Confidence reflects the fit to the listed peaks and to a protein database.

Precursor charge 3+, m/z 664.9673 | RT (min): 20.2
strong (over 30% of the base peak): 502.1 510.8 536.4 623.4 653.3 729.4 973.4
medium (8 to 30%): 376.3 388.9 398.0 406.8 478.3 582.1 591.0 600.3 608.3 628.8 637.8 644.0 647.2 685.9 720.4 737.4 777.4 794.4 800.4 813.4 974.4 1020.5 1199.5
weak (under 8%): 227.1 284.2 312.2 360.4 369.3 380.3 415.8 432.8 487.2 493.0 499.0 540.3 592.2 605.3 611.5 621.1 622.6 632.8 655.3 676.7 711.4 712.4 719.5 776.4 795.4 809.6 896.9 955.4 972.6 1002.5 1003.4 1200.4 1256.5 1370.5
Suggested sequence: (+229.16)-YM(+15.99)N(+0.98)GTC(+57.02)PEGNSC(+57.02)K(+229.16)
ID confidence: 98%
PTMs: a TMT 6/10/11-plex tag on the N-terminus, oxidation on M2, deamidation on N3, carbamidomethylation on C6, carbamidomethylation on C12 and a TMT 6/10/11-plex tag on K13
Molecular formula: C75[13C]8H131N19[15N]2O29S3
Error: +0.4 ppm
Share of listed intensity explained: 66%
Cleavages seen: 10 of 12
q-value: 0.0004
Source protein: Zinc finger CCCH domain-containing protein 7A (ZC3H7A, Q8IWR0)
Peak assignments: 973.4: b6; 510.8: y7 2+; 729.4: b11 2+; 536.4: y2; 623.4: y3; 398.0: y5 2+; 720.4: y4-NH3 or b11-H2O 2+; 376.3: y1; 591.0: y8 2+; 974.4: b6 iso1; 1199.5: b8; 478.3: b6-H2O 2+; 813.4: b5; 794.4: y5; 600.3: b8 2+; 1020.5: y7; 628.8: b9 2+; 737.4: y4; 685.9: b10 2+; 777.4: y5-NH3; 800.4: b12-H2O 2+; 1256.5: b9; 540.3: b2; 955.4: b6-H2O; 776.4: y5-H2O; 605.3: y3-H2O; 712.4: b4; 1002.5: y7-H2O; 487.2: b6 2+; 369.3: y4 2+; 1200.4: b8 iso1; 655.3: b3; 312.2: y3 2+; 1370.5: b10; 719.5: y4-H2O

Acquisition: The origin of the sample is Homo sapiens. Sample details: run type: fraction series; strain: Jurkat; material: cells; health: T-cell acute lymphoblastic leukemia cell line; time: 4 hours; tmt channels: vehicle (DMSO) x3, ALV1 1 µM, ALV2 1 µM; fraction: 6. Peptides were generated by digestion with trypsin. Recorded with CID fragmentation (instrument: Orbitrap Fusion Lumos). The fragment scans are low resolution (about ±0.5 m/z).